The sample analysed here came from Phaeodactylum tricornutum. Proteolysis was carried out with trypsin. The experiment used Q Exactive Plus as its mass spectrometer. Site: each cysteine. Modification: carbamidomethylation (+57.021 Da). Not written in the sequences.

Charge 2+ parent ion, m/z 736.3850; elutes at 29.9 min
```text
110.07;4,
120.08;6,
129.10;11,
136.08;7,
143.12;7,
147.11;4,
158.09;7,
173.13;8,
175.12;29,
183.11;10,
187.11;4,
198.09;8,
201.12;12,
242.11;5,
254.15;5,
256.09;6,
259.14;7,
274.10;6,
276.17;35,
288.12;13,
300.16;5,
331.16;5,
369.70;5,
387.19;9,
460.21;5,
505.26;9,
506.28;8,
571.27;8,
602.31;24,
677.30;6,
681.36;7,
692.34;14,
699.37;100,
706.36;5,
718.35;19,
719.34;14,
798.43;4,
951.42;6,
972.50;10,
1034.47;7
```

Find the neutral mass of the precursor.
1470.755 Da = 2 × (m/z − 1.00728).

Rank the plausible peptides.
VTADLSSVPPPSSSK (confidence 0.99)

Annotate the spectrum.
147.11 = y1, 505.26 = y5, 602.31 = y6, 699.37 = y7, 798.43 = y8, 972.50 = y10, 201.12 = b2, 387.19 = b4, 129.10 = y1-H2O, 681.36 = y7-H2O, 183.11 = b2-H2O, 254.15 = b3-H2O, 173.13 = a2, 187.11 = int SV, 288.12 = int TAD, 300.16 = int ADL

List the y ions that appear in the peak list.
y1, y5, y6, y7, y8 and y10.

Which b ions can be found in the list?
b2 and b4.